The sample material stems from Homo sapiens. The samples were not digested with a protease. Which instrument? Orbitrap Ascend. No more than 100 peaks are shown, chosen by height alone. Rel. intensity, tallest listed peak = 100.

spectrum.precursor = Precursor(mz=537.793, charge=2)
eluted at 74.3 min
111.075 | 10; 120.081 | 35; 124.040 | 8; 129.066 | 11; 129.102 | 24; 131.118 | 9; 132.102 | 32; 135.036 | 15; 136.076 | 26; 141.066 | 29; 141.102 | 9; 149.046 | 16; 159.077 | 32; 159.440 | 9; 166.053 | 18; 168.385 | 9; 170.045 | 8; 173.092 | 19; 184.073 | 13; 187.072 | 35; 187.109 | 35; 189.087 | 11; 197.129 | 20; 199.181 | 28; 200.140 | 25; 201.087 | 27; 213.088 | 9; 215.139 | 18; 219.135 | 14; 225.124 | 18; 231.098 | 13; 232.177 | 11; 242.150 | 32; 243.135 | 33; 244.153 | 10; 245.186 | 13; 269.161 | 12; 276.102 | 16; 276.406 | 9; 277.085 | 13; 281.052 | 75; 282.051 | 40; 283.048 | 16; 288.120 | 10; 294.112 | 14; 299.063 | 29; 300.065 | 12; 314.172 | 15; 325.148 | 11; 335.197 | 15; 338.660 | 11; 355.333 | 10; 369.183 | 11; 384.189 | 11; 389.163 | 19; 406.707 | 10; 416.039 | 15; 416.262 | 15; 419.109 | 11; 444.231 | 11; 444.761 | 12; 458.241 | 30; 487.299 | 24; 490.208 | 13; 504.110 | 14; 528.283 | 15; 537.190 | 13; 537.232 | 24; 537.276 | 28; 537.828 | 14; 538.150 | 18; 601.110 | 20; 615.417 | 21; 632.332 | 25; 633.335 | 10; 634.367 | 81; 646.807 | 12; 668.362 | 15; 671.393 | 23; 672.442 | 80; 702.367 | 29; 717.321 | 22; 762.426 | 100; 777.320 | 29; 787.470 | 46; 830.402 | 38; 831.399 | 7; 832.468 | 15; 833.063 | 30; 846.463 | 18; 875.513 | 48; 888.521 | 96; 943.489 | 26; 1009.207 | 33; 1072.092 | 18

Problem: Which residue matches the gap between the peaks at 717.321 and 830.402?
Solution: Peak-to-peak difference 113.081; matches leucine or isoleucine (L/I), residue mass 113.084.

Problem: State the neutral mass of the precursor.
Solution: The value is 1073.571 Da, the product of (m/z − 1.00728) and 2.

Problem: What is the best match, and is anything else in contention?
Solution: GETDGTRLLL
Probability correct: 99%

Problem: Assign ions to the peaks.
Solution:
m/z 132.10: y1
m/z 159.08: a2
m/z 187.07: b2
m/z 245.19: y2
m/z 288.12: b3
m/z 444.76: y8^2+
m/z 615.42: y5
m/z 672.44: y6
m/z 717.32: b7
m/z 787.47: y7
m/z 830.40: b8
m/z 831.40: b8 isotope
m/z 888.52: y8
m/z 943.49: b9